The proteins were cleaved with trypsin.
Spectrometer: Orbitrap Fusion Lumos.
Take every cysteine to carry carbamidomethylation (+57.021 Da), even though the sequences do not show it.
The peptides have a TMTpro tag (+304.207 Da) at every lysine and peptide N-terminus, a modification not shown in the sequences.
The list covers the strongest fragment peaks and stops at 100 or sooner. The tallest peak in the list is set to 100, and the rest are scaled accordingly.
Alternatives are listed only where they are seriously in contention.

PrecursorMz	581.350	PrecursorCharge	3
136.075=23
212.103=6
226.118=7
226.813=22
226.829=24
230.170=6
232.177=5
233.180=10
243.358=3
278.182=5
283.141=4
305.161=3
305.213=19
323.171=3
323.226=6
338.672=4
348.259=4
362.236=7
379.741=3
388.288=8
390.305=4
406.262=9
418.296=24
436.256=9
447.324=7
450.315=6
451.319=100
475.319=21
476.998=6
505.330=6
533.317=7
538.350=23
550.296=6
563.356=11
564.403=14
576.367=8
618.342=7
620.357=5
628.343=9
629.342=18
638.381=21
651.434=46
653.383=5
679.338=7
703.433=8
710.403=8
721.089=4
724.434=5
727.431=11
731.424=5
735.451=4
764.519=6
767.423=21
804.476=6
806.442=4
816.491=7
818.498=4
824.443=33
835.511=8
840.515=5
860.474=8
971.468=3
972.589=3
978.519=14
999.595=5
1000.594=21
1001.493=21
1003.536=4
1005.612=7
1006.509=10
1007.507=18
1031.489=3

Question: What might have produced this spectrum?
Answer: GIYEGPGISIK [very strong]

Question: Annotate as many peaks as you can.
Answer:
imm(Y) 136.075
int GPG 212.103
cleaved tag 305.213
b1 362.236
a2 447.324
y1 451.319
b2 475.319
y2 564.403
b3 638.381
y3 651.434
y4 764.519
b4 767.423
b5-H2O 806.442
b5 824.443
b7 978.519

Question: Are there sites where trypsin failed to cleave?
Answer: None were missed.